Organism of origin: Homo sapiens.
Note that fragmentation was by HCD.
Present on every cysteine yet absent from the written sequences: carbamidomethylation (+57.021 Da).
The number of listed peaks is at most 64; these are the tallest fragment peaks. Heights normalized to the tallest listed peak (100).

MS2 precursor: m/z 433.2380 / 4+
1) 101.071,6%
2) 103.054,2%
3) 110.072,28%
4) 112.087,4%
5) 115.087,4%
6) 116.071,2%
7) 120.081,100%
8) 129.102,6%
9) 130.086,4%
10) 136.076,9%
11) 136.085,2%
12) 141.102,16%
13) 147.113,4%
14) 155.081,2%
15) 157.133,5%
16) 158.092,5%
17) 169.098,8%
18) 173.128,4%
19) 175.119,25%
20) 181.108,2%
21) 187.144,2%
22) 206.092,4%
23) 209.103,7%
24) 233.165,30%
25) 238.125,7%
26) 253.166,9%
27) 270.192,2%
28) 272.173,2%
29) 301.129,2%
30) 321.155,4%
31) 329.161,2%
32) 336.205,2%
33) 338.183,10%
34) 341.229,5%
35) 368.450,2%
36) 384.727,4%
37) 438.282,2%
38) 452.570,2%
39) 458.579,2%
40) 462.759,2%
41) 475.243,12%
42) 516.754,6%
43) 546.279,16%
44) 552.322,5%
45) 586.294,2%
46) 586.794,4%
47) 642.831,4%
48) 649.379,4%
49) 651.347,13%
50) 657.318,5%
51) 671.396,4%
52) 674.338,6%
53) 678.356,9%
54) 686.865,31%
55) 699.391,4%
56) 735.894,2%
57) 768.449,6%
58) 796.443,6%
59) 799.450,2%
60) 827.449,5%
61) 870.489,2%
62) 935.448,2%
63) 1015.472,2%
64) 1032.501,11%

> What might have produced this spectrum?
{"LFPALRPGGFQAHYR": "99%"}

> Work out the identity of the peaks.
120.081 -> imm. F, 686.865 -> y12^2, 233.165 -> a2, 110.072 -> imm. H, 175.119 -> y1, 141.102 -> internal-PA-28, 546.279 -> y4, 651.347 -> y11^2, 475.243 -> y3, 1032.501 -> y9, 338.183 -> y2, 136.076 -> imm. Y, 678.356 -> y12-17^2, 169.098 -> internal-PA, 209.103 -> internal-AH, 238.125 -> y3^2, 101.071 -> imm. Q, 516.754 -> y9^2, 674.338 -> y5, 158.092 -> y1-17, 341.229 -> internal-ALR, 657.318 -> y5-17, 112.087 -> imm. R-17, 321.155 -> y2-17, 642.831 -> y11-17^2, 1015.472 -> y9-17, 155.081 -> internal-PG, 301.129 -> internal-HY, 181.108 -> internal-AH-28, 935.448 -> y8, 438.282 -> internal-PALR, 329.161 -> y5-17^2, 586.294 -> y10-17^2, 270.192 -> internal-LR

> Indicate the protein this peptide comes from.
Sequestosome-1 (SQSTM1, Q13501), residues 54 to 68.

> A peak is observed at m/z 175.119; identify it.
m/z 175.119: y1, the last residue (R), charge 1+.

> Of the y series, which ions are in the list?
y1, y2, y3, y4, y5, y8, y9, y11 and y12.